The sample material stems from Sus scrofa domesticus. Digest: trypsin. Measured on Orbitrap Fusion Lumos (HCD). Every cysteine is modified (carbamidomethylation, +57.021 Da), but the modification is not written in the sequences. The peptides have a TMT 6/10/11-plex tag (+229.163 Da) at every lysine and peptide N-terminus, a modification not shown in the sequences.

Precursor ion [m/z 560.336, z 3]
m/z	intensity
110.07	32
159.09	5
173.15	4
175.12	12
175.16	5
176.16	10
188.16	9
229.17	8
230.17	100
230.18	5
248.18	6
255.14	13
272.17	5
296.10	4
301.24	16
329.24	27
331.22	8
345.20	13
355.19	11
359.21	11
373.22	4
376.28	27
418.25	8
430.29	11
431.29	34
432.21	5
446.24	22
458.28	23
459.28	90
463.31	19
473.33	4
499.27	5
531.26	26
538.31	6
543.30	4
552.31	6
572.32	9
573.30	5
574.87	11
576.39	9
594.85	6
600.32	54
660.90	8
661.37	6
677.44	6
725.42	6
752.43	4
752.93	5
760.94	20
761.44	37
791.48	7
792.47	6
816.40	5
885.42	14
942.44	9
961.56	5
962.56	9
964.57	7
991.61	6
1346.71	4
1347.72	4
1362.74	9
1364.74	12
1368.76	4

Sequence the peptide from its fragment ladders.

The precursor ion (m/z 560.336, charge 3+) has a neutral mass of 1677.986 Da.

y ladder as read from the C-terminus, with water plus a proton (19.018) as the base:
y1 376.28: +357.26 = K(+229.16)
y2 463.31: +87.03 = S
y3 576.39: +113.08 = L/I
y4 677.44: +101.05 = T
y5 791.48: +114.04 = N
Step from the final y ion to the whole peptide (MH+): 887.51 = a gap, not read here

With a proton (1.007) as the starting point, the b ladder from the N-terminus reads:
b1 359.21: +358.20 = E with the terminal +229.16
b3 531.26: +172.05 = possibly D + G (order not shown)

b 531.26 plus y 791.48 differs from the neutral mass plus two protons by 357.26 = K(+229.16)

Combined: E<gap 172.05>KNTLSK. These steps give only the mass of each gap. I and L are not distinguished.

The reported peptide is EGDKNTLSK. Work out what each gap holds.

Gap 172.05 -> GD (172.048)
Whole peptide: calculated 1677.987 Da, measured 1677.986.

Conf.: confident, 99%
Assignments: 376.28 y1 +K; 463.31 y2 +S; 576.39 y3 +L; 677.44 y4 +T; 791.48 y5 +N; 574.87 y6^2 +K; 660.90 y8^2 +GD; 359.21 b1 +E; 531.26 b3 +GD; 552.31 b6^2 +KNT; 543.30 b6-H2O^2; 331.22 a1; 230.17 intact tag